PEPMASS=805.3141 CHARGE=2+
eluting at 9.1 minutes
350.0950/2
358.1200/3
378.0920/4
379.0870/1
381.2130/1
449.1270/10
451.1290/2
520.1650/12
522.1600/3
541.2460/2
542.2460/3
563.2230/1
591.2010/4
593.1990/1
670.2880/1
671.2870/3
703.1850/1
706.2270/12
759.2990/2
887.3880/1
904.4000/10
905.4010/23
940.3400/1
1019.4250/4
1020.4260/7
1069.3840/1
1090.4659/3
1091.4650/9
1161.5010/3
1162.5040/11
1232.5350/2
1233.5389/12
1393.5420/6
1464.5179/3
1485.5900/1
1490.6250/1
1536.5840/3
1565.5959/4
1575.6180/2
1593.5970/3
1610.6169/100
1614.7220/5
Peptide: (+57.02)-C(+57.02)C(+57.02)AAADPHEC(+57.02)YAK (fairly confident, 90%)
Mods: carbamidomethylation on the N-terminus, carbamidomethylation on C1, carbamidomethylation on C2 and carbamidomethylation on C10
Formula: C64H96N20O23S3
Precursor mass error: +1.1 ppm
Matched intensity: 25%
Backbone bonds with an ion: 8 of 12
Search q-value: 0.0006
Protein match: Albumin (ALB, P02768)
Position in protein: 384-396
Observed mass: 1608.614 Da
Assignments: 350.0950 (a2), 378.0920 (b2), 381.2130 (y3), 449.1270 (b3), 520.1650 (b4), 541.2460 (y4), 591.2010 (b5), 670.2880 (y5), 706.2270 (b6), 904.4000 (y7), 940.3400 (b8), 1019.4250 (y8), 1069.3840 (b9), 1090.4659 (y9), 1161.5010 (y10), 1232.5350 (y11)

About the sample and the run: The sample is from Homo sapiens. Digestion protease: trypsin. Instrument of acquisition: maXis.